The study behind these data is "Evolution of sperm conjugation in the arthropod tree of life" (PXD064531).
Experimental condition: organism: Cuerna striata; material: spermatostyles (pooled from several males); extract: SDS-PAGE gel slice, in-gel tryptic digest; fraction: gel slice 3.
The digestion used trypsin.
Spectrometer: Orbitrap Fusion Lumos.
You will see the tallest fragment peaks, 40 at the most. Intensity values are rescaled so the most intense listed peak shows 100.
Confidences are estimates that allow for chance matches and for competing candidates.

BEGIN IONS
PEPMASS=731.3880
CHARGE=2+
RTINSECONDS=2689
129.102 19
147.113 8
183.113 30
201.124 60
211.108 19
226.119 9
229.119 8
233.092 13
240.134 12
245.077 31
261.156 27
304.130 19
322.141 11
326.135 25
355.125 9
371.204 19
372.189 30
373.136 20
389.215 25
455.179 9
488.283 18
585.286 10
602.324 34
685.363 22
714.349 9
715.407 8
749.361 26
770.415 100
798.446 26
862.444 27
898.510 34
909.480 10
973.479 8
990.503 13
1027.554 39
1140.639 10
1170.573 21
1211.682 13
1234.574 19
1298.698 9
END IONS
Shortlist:
- YSAIEKPQVSSPR, probability 99%
PTMs: none | Formula: C64H104N18O21 | Error: -0.6 ppm | Matched intensity: 29% | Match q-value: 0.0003 | Measured neutral mass: 1460.761 Da | Stretches of unproven order: P7-R13
Peak assignments:
233.092,b2-H2O
304.130,b3-H2O
322.141,b3
770.415,y7
898.510,y8
1027.554,y9
1140.639,y10
1211.682,y11
1298.698,y12